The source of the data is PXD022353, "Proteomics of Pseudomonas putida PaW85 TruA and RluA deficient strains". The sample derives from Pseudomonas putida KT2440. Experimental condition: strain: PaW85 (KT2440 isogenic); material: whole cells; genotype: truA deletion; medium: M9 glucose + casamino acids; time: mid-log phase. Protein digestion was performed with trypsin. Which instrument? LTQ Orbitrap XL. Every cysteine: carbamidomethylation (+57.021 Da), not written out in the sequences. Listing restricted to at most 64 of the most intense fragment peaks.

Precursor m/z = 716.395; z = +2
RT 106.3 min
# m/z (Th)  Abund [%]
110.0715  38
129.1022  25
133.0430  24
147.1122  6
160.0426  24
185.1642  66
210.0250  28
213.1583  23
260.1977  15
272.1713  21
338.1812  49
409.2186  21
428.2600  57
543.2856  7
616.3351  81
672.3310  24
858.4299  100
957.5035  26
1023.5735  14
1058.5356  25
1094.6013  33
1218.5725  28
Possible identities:
- SLHALEKYTELK [fairly high, 90%]
PTMs: none; Theoretical neutral mass: 1430.7769 Da; Matched intensity: 38%; Bonds covered: 5 of 11; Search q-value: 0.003; Protein's organism: Pseudomonas putida; Observed mass: 1430.775 Da
What each peak is: 616.34: y10++; 338.18: b3+; 110.07: imm. H; 1094.60: y9+; 129.10: y1-H2O+; 409.22: b4+; 260.20: y2+; 1023.57: y8+; 147.11: y1+